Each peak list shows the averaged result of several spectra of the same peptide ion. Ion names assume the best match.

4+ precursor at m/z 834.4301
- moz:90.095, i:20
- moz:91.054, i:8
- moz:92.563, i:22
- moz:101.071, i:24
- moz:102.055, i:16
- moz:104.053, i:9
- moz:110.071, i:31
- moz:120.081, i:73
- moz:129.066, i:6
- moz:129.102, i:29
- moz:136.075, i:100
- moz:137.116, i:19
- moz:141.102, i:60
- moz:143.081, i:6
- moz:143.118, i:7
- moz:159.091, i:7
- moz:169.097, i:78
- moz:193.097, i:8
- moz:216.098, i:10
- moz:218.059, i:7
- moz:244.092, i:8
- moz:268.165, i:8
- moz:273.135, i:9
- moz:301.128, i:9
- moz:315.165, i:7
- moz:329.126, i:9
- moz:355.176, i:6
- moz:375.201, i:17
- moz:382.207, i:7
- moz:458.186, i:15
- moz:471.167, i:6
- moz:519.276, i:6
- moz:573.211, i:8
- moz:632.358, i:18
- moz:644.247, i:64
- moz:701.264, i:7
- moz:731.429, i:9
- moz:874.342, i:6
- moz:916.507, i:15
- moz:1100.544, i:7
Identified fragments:
mz,ion
120.081,immonium F
129.102,y1-H2O
101.071,immonium Q
632.358,y6
375.201,b3
102.055,immonium E
731.429,y7
519.276,y5
Ranking:
1) VFQVAKENNFALPAVN(+0.98)CVGTDSINAVLETAAK (0.20)
2) VFQVAKEN(+0.98)NFALPAVNCVGTDSINAVLETAAK (0.20)
3) VFQVAKENN(+0.98)FALPAVNCVGTDSINAVLETAAK (0.20)
The fragments leave the site open.

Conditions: The sample is from Escherichia coli. How were the ions fragmented? By HCD.